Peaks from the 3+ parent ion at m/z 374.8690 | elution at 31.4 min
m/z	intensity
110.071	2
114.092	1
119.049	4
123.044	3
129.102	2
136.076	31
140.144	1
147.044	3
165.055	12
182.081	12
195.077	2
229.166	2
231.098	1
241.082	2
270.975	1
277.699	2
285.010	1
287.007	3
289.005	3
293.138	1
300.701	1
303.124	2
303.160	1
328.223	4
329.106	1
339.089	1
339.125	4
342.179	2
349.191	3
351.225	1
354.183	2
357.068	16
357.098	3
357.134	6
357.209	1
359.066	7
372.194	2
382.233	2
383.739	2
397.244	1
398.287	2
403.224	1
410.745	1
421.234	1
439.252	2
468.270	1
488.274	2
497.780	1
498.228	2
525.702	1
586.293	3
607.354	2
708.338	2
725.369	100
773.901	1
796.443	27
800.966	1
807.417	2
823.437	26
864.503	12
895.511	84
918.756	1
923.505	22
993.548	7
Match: EETRARVVY
Posterior probability: 99%
Not ruled out: n/a
Modified residues: none; Theoretical neutral mass: 1121.5829 Da; Cleavages seen: 6 of 8; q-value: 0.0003; Species: Homo sapiens; Residues whose order the peaks leave open: A5-R6
Annotation:
- 136.076: Imm-Y
- 182.081: y1
- 231.098: a2
- 241.082: b2-H2O
- 372.194: b6^2+
- 382.233: y6^2+
- 488.274: y8-H2O^2+
- 498.228: b4-H2O
- 607.354: y5
- 725.369: b6-H2O
- 864.503: y7
- 923.505: b8-H2O
- 993.548: y8

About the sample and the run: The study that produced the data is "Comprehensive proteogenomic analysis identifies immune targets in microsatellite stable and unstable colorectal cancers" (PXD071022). The sample derives from Homo sapiens. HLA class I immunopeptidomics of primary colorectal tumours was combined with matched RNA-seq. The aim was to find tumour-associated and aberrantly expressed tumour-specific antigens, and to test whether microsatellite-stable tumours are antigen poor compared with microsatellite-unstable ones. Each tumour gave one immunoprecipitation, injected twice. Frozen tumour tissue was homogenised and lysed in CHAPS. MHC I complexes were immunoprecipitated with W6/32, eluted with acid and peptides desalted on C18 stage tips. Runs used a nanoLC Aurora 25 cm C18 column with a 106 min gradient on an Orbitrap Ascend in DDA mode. Sample details: material: primary tumor tissue (large intestine); clinical group: colorectal adenocarcinoma; extract: HLA class I peptides (W6/32 immunoprecipitation). The peptides under study were measured in the absence of a protease digestion step. Spectra were acquired on Orbitrap Ascend.